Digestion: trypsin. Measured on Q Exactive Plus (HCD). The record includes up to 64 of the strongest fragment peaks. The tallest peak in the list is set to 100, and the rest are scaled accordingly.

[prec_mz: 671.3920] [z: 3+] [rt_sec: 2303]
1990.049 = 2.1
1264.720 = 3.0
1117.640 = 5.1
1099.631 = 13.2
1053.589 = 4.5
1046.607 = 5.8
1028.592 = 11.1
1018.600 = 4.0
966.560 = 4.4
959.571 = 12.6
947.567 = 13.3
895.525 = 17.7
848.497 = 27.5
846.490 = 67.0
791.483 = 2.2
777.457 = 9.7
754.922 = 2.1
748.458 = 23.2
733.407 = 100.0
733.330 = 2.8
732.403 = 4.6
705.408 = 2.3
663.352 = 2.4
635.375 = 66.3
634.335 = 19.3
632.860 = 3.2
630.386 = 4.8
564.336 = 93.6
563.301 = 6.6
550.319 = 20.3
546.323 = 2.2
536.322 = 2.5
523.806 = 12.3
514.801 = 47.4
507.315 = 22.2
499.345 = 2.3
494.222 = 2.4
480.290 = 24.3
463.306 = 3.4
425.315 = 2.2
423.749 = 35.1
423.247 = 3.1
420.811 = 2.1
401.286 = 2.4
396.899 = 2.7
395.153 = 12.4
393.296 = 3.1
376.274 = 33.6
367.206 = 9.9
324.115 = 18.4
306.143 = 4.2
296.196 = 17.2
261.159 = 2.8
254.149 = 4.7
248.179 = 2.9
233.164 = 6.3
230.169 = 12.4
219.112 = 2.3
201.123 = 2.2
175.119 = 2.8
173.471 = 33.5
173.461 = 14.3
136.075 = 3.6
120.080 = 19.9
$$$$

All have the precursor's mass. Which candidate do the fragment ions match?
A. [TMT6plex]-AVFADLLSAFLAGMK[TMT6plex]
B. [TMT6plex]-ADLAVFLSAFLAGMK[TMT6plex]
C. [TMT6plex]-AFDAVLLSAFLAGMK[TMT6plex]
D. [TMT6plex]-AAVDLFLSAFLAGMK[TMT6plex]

C fits best.

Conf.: confident
Annotated peaks: 733.407 -> b5+; 564.336 -> y3+; 846.490 -> b6+; 635.375 -> y4+; 376.274 -> y1+; 748.458 -> y5+; 507.315 -> y2+; 120.080 -> F immonium; 634.335 -> b4+; 895.525 -> y6+; 1099.631 -> b9-H2O+; 959.571 -> b7+; 230.169 -> tag ion; 1028.592 -> b8-H2O+; 563.301 -> b3+; 233.164 -> int(FL-CO); 1046.607 -> b8+; 1117.640 -> b9+; 1053.589 -> y8+; 966.560 -> y7+; 306.143 -> int(SAF); 1264.720 -> b10+; 261.159 -> int(FL); 219.112 -> int(AF); 705.408 -> a5+; 546.323 -> y3-H2O+; 201.123 -> int(LS)